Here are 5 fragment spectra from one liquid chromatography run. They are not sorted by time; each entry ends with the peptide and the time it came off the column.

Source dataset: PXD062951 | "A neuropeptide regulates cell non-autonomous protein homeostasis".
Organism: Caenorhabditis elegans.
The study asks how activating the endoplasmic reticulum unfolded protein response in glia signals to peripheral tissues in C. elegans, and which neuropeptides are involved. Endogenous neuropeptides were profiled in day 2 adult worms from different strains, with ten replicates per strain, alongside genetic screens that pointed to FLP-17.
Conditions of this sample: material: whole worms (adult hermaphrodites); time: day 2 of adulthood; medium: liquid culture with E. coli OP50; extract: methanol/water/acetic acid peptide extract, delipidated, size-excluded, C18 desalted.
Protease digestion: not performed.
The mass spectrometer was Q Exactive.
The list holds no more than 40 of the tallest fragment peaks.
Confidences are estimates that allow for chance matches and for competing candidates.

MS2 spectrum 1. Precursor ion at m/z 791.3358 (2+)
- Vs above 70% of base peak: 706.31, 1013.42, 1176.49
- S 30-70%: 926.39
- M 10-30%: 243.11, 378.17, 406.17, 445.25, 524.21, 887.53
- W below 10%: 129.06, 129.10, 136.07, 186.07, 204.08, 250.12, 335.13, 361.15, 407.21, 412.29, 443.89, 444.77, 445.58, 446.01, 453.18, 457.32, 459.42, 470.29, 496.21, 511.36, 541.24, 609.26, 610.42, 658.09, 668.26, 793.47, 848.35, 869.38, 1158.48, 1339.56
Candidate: AGNYYSGYPSDRTM, probability 99%
Labelled peaks:
y3	407.21
y5	609.26
y6	706.31
y7	869.38
y8	926.39
y9	1013.42
y10	1176.49
y11	1339.56
b2	129.06
b3	243.11
b4	406.17
y10-18	1158.48
a4	378.17
int GNY	335.13
immonium Y	136.07
Recorded at 44.5 min

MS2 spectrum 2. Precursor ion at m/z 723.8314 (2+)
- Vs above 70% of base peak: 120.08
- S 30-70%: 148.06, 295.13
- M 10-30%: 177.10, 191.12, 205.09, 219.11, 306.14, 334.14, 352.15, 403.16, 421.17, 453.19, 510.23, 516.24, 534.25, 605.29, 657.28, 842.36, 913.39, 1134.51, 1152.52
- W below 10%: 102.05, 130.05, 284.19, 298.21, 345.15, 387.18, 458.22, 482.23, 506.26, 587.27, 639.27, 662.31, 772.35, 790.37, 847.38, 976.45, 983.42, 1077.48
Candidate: AFDSLAGQGFTGFE, probability 99%
Labelled peaks:
y1	148.06
y2	295.13
y3	352.15
y4	453.19
y6	657.28
y8	842.36
y9	913.39
b2	219.11
b3	334.14
b4	421.17
b5	534.25
b6	605.29
b7	662.31
b8	790.37
b9	847.38
b12	1152.52
y1-18	130.05
y6-18	639.27
b4-18	403.16
b5-18	516.24
b6-18	587.27
b8-18	772.35
b10-18	976.45
b11-18	1077.48
b12-18	1134.51
a2	191.12
a3	306.14
a5	506.26
int GF-28	177.10
int GF	205.09
int DSLA	387.18
immonium E	102.05
immonium F	120.08
Recorded at 84.1 min

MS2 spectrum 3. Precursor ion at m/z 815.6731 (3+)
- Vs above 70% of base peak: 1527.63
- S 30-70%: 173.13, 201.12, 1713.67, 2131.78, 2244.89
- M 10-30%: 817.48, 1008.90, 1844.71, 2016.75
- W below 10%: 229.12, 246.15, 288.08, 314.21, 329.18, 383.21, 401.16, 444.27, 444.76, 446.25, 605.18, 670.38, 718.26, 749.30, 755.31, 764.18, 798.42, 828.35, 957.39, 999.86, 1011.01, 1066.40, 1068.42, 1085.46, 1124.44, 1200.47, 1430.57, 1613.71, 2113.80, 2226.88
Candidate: TVLDGDMGEPTEDQEDTNDHAR, probability 99%
Labelled peaks:
y2	246.15
y3	383.21
y7	828.35
y8	957.39
y9	1085.46
y10	1200.47
y12	1430.57
y13	1527.63
y15	1713.67
y16	1844.71
y18	2016.75
y18(2+)	1008.90
y19	2131.78
y19(2+)	1066.40
y20	2244.89
b2	201.12
b3	314.21
y9-17	1068.42
y13-18(2+)	755.31
y19-18	2113.80
y20-18	2226.88
a2	173.13
int LD	229.12
int DGD	288.08
int LDGD	401.16
Recorded at 42.4 min

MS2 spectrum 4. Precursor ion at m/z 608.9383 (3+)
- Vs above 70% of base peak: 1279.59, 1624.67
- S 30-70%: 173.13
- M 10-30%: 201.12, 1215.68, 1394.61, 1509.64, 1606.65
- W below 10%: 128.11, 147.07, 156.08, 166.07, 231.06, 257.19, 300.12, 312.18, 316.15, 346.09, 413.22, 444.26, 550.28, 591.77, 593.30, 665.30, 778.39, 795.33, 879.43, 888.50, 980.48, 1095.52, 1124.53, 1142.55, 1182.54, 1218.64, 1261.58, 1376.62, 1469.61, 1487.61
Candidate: SIDDDPSDTTIDHTRH, probability 99%
Labelled peaks:
y1	156.08
y2	312.18
y3	413.22
y4	550.28
y5	665.30
y6	778.39
y7	879.43
y8	980.48
y9	1095.52
y10	1182.54
y10(2+)	591.77
y11	1279.59
y12	1394.61
y13	1509.64
y14	1624.67
b2	201.12
b3	316.15
y11-18	1261.58
y12-18	1376.62
y14-18	1606.65
a2	173.13
int DD	231.06
int DPS	300.12
int DDD	346.09
Recorded at 31.6 min

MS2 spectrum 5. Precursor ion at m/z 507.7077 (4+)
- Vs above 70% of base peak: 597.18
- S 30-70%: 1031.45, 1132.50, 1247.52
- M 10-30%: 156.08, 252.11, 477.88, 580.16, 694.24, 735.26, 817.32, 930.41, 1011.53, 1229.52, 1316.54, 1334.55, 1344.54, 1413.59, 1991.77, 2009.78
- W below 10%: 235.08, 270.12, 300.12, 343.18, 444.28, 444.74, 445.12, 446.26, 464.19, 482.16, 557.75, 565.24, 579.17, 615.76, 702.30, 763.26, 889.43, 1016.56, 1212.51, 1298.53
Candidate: NHDDDPSDTTIDHTGHNH, probability 99%
Labelled peaks:
y1	156.08
y2	270.12
y4	464.19
y5	565.24
y6	702.30
y7	817.32
y8	930.41
y9	1031.45
y10	1132.50
y11	1247.52
y12	1334.55
y13(3+)	477.88
b2	252.11
b4	482.16
b5	597.18
b6	694.24
y10-18(2+)	557.75
y11-18	1229.52
y12-18	1316.54
y13-18	1413.59
b2-17	235.08
b5-18	579.17
b5-17	580.16
b7-18	763.26
int DPS	300.12
Recorded at 23.0 min